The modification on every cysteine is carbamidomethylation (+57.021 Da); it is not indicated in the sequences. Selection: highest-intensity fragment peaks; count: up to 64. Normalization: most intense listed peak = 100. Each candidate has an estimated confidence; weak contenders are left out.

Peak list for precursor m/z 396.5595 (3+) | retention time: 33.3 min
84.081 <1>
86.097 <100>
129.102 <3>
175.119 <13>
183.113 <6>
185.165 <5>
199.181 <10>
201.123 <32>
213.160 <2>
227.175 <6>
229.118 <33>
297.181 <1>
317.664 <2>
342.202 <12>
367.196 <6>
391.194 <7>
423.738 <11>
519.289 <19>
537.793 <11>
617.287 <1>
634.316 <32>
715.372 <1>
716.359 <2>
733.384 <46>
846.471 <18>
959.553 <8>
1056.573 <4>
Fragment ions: 84.081 [Imm-K-17], 86.097 [Imm-L/I], 175.119 [y1], 185.165 [internal LV-28], 199.181 [internal LL-28], 201.123 [a2], 213.160 [internal LV], 227.175 [internal LL], 229.118 [b2], 317.664 [y5^2], 342.202 [b3], 367.196 [y6^2], 391.194 [y3], 423.738 [y7^2], 519.289 [y4], 537.793 [y9^2], 617.287 [y5-17], 634.316 [y5], 715.372 [y6-18], 716.359 [y6-17], 733.384 [y6], 846.471 [y7], 959.553 [y8], 1056.573 [y9-18]
Matches:
#1 IDLLVDKTDR (very strong)
Modified residues: none
Formula: C51H90N14O18
Precursor error: +0.8 ppm
Explained intensity: 97%
Source protein: Synaptobrevin homolog YKT6 (SMACR_00979, A0A8S8ZLT8)
Location: 183-192
Taxon: Sordaria macrospora
Precursor neutral mass: 1186.657 Da
Order not shown by the fragments: T8-D9

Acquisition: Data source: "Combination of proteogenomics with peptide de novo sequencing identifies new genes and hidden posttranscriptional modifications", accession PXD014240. organism=Sordaria macrospora. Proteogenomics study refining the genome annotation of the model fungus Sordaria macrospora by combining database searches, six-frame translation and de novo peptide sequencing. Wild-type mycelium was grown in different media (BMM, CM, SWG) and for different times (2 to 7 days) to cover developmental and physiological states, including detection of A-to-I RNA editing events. Sample details: strain: R19027 (wild type); genotype: wild type; genome: PRJNA391581; material: mycelium; time: 7 days; medium: BMM liquid medium; method: trypsin digestion, pH 8. The protease used was trypsin.